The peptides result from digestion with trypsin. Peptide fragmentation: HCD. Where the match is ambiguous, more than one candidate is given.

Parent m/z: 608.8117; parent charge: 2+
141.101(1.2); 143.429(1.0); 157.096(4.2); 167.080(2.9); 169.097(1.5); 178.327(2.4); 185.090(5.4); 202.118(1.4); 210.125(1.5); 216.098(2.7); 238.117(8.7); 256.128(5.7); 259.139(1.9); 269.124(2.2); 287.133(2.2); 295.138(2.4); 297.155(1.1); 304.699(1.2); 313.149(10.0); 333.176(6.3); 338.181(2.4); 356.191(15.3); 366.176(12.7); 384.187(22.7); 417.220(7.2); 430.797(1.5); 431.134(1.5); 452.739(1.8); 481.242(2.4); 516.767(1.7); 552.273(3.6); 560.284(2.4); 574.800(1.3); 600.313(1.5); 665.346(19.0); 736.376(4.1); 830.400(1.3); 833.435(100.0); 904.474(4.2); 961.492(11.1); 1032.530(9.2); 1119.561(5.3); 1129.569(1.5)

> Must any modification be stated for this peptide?
No reportable modification.

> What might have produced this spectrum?
1. PSAGAPAPGAGHAR (99%)

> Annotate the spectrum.
y7+ 665.35 | y7++ 333.18 | y8+ 736.38 | y9+ 833.44 | y9++ 417.22 | y10+ 904.47 | y10++ 452.74 | y11+ 961.49 | y12+ 1032.53 | y12++ 516.77 | y13+ 1119.56 | y13++ 560.28 | b2+ 185.09 | b3+ 256.13 | b4+ 313.15 | b5+ 384.19 | b6+ 481.24 | b7+ 552.27 | b2-H2O+ 167.08 | b3-H2O+ 238.12 | b4-H2O+ 295.14 | b5-H2O+ 366.18 | a2+ 157.10 | a5+ 356.19 | int. AP-CO 141.10 | int. AP 169.10 | int. SAG 216.10 | int. SAGA 287.13 | int. AGAP 297.16

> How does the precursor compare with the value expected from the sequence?
The calculated value is m/z 608.8127, and the resulting error is -1.7 ppm.

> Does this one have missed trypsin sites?
None were missed.

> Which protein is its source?
BY PROTMAP: gi|647401328|emb|CDR47500.1| RHTO0S14e04324g1_1 [Rhodosporidium toruloides] (FGENESH: predicted gene_2.675, A0A0K3CAS6, Rhodotorula toruloides), residues 201 to 214.